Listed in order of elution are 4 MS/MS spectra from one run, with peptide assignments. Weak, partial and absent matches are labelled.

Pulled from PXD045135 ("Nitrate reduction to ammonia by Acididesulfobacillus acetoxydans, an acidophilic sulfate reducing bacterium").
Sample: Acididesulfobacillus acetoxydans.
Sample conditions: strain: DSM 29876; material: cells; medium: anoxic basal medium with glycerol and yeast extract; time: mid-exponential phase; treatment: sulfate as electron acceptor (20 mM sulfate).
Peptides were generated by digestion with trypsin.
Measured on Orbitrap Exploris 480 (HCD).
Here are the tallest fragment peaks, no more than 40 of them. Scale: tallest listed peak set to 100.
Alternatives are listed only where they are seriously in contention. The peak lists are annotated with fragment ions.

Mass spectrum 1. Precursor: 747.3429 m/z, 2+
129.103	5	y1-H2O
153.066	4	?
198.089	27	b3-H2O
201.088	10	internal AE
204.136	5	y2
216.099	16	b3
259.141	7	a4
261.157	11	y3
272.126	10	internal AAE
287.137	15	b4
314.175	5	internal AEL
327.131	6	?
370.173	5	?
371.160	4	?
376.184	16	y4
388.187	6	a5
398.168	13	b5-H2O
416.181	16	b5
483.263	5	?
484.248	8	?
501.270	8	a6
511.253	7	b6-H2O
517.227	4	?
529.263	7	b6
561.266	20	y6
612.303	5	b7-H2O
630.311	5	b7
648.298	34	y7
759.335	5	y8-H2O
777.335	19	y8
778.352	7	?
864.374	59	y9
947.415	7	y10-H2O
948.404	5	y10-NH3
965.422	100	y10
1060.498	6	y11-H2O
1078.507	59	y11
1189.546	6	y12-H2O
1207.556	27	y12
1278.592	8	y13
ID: GSAAELTSESGQN(deam)GGK
Estimated probability: 98%
Modifications: deamidation on N13 | Elemental formula: C58H96N18O28 | Calculated mass: 1492.6641 Da | Error: +4.8 ppm

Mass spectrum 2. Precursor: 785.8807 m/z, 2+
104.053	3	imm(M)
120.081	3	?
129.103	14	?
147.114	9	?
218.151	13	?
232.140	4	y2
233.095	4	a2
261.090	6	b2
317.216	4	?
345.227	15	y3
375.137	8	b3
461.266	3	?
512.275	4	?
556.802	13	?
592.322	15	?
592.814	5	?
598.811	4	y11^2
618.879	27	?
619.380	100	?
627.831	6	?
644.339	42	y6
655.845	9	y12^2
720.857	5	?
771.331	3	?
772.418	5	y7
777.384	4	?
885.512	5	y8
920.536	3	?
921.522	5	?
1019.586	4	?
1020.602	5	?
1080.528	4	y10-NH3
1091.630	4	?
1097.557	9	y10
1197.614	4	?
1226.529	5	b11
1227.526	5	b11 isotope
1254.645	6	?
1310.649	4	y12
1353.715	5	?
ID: MENVN(-nh3)DLKPSDIGR
Estimated probability: 75%

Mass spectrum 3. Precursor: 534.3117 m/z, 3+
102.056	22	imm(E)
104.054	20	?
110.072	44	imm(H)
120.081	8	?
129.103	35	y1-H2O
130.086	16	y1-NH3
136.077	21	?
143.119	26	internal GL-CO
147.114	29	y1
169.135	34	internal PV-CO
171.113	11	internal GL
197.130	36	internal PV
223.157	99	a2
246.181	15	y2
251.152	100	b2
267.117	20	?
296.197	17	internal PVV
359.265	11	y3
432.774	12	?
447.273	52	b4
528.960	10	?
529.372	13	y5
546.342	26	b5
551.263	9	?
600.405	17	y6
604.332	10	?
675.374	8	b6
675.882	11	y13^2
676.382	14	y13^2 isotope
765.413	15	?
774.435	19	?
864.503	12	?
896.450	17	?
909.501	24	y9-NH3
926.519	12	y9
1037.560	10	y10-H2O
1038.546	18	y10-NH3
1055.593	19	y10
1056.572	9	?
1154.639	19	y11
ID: HIPVVEQT(-h2o)DAGLLVK
Estimated probability: 55%
Could also be: HIPVVEQTD(-h2o)AGLLVK (35%)

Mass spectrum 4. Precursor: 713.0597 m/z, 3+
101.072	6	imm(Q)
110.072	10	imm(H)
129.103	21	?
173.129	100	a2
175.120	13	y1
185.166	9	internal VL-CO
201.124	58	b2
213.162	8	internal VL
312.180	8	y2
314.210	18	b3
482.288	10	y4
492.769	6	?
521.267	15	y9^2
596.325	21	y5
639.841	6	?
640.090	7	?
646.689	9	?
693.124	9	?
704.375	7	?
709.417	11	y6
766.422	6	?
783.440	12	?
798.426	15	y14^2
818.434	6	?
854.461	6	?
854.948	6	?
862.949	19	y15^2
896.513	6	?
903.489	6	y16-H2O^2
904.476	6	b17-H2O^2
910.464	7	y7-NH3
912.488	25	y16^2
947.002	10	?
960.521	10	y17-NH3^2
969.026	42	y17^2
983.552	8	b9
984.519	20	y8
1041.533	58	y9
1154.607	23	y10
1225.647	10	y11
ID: TVLVEKNQALGGW(diox)LNGLHR
Estimated probability: 90%
Modifications: dioxidation on W13 | Elemental formula: C94H153N29O28 | Calculated mass: 2136.1440 Da | Error: +6.2 ppm